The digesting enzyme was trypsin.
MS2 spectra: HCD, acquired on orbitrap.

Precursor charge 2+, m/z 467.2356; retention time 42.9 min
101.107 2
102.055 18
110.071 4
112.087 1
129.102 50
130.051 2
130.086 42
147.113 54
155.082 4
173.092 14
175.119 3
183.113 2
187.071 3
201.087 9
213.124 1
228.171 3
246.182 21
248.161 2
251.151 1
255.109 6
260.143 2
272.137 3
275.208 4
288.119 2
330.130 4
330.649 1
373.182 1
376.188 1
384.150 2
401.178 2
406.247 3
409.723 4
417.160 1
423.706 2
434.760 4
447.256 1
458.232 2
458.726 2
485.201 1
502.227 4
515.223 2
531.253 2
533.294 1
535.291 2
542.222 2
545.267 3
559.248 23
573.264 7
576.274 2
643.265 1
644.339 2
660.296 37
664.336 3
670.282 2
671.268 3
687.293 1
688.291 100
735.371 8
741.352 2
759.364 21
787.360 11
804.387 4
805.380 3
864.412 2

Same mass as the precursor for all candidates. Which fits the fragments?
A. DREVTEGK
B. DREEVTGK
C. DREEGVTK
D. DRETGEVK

Answer: D
Matched b and y fragment ions: 6 for A, 6 for B, 7 for C and 10 for D.

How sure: firm
Assigned peaks: 101.107 is imm K | 102.055 is imm E | 112.087 is imm R-NH3 | 129.102 is y1-H2O | 130.086 is y1-NH3 | 147.113 is y1 | 187.071 is internal GE | 228.171 is y2-H2O | 246.182 is y2 | 255.109 is b2-NH3 | 272.137 is b2 | 288.119 is internal ETG | 373.182 is a3 | 384.150 is b3-NH3 | 401.178 is b3 | 409.723 is y7 2+ | 417.160 is internal ETGE | 458.232 is prec-H2O 2+ | 458.726 is prec-NH3 2+ | 485.201 is b4-NH3 | 502.227 is b4 | 531.253 is a5 | 533.294 is y5 | 542.222 is b5-NH3 | 559.248 is b5 | 660.296 is a6 | 670.282 is b6-H2O | 671.268 is b6-NH3 | 688.291 is b6 | 759.364 is a7 | 787.360 is b7